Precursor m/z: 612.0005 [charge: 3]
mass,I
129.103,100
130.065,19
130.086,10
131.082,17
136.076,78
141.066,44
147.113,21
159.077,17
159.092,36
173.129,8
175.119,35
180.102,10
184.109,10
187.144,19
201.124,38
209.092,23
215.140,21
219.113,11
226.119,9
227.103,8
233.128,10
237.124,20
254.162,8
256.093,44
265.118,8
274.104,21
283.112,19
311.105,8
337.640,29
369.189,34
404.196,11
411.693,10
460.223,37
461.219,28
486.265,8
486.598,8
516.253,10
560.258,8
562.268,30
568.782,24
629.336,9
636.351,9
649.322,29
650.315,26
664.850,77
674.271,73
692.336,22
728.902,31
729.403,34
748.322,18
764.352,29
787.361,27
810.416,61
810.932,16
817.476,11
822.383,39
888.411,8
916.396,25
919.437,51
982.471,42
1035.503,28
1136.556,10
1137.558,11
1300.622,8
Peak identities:
| m/z | ion |
|---|---|
| 175.119 | y1 +R |
| 629.336 | y11++ |
| 664.850 | y12++ +A |
| 728.902 | y13++ +K |
| 486.265 | y13+++ |
| 810.416 | y14++ +Y |
| 215.140 | b2 +IT |
| 187.144 | a2 |
| 136.076 | immonium Y |
| 486.598 | y13+++ M+1 |
| 729.403 | y13++ M+1 |
Candidates, best first:
1) ITYKAENLGEVLRGDR, 0.90
Monoisotopic mass: 1832.9745 Da
Matched intensity: 24%
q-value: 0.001
Source protein: Transmembrane 9 superfamily member 4 (Tm9sf4, Q8BH24)
Position in protein: 69-84
Measured neutral mass: 1832.980 Da
Residues the ladder does not order: I1-T2, E6-D15
Likely interfering peptide: GTDIM[Oxidation]YTGTLDC[Carbamidomethyl]WRK, 3+, precursor 611.62. Ions: y1 147.113, b2 159.077, b3 274.104, y4 649.322, y5 764.352, y8 1035.503, y9 1136.556

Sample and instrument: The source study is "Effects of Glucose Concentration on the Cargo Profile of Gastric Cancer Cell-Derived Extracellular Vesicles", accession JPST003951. The sample analysed here came from Mus musculus. Sample details: strain: GAN-KP gastric cancer cells; material: extracellular vesicles from conditioned medium. Protease used: trypsin. Recorded on Q Exactive.